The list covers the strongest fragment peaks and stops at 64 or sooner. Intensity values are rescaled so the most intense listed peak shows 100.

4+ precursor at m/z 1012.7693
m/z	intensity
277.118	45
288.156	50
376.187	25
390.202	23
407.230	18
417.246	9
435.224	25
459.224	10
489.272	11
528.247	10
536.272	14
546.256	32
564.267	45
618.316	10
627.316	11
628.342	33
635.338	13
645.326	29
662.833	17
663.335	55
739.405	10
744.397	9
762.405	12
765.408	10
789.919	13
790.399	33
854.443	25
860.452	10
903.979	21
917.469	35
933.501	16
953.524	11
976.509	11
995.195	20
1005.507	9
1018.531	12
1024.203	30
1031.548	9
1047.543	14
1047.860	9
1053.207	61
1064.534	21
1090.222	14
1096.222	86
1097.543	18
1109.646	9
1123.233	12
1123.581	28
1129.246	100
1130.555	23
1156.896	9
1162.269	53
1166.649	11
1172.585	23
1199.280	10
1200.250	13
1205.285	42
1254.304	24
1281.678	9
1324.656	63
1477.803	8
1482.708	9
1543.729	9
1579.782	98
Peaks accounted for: y32^3 = 1129.246 | y15 = 1579.782 | y31^3 = 1096.222 | y12 = 1324.656 | y30^3 = 1053.207 | b6 = 663.335 | y33^3 = 1162.269 | b3 = 288.156 | b5 = 564.267 | int. FE = 277.118 | y34^3 = 1205.285 | y9 = 917.469 | y15^2 = 790.399 | b5-H2O = 546.256 | y29^3 = 1024.203 | b6-H2O = 645.326 | b4 = 435.224 | y16^2 = 854.443 | int. FEV = 376.187 | y35^3 = 1254.304 | y22^2 = 1172.585 | int. LFE = 390.202 | y10 = 1064.534 | y28^3 = 995.195 | a4 = 407.230 | y12^2 = 662.833 | a5 = 536.272 | a6 = 635.338 | b7 = 762.405 | y18^2 = 976.509 | int. LFEV = 489.272 | y8 = 860.452 | b7-H2O = 744.397 | y3 = 417.246 | y14 = 1482.708
Putative peptide: SSLFEVVESSGEALLRPHTGPFKPGTPYFGGSAVELER
Certainty: confident
Chemical formula: C183H279N47O57 | Mass error: +2.5 ppm | Intensity explained: 76% | Bonds covered: 18 of 37 | Protein: HAD superfamily (Subfamily IG) hydrolase, 5'-nucleotidase (MXAN_7091, Q1CWL9) | Residues: 261-298 | Observed mass: 4047.048 Da | Residues the ladder does not order: S1-L3, G11-R16, P17-G20, P21-F22, G25-T26, P27-Y28, G31-E35, L36-R38
Likely co-fragmented peptide: LQPGMDADFVALSVDPVDGPVTALPGAEVR (3+, m/z 1012.85): y6 = 628.342 | y12 = 1166.649 | y13 = 1281.678 | y15 = 1477.803

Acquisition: Sample species: Myxococcus xanthus DK 1622. Sample conditions: strain: DK1622 derivative. Digestion was done with trypsin. The data come from Q Exactive.